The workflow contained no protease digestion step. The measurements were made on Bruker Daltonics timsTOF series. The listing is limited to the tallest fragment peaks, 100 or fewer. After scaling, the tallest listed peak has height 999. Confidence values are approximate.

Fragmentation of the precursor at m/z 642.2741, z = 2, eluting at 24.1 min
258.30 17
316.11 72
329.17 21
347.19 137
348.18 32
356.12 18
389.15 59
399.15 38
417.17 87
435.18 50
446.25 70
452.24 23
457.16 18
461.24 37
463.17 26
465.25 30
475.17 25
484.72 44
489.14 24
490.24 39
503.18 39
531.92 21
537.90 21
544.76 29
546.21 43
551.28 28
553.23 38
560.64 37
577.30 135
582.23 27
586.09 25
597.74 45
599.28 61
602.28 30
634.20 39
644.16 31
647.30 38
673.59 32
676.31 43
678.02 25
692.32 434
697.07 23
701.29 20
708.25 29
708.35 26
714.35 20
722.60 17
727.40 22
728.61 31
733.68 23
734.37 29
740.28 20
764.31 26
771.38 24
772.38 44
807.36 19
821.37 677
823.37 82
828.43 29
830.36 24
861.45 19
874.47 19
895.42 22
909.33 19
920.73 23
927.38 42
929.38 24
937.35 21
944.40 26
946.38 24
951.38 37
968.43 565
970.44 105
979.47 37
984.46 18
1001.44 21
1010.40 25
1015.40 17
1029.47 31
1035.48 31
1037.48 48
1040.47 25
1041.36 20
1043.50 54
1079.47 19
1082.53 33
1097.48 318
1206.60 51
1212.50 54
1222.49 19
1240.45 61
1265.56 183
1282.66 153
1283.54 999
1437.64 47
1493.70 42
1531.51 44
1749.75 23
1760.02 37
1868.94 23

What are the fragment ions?
* 347.19 = y3 +AEK
* 446.25 = y4 +V
* 577.30 = y5 +M
* 692.32 = y6 +D
* 821.37 = y7 +E
* 968.43 = y8 +F
* 484.72 = y8^2+
* 1097.48 = y9 +E
* 1212.50 = y10 +D
* 316.11 = b3 +ADE
* 937.35 = b8
* 1079.47 = y9-H2O
* 1283.54 = precursor

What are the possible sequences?
ADEFEDMVAEK
Confidence in the match: 99%

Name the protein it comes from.
Large ribosomal subunit protein uL16 (RPL10, P27635), residues 178 to 188.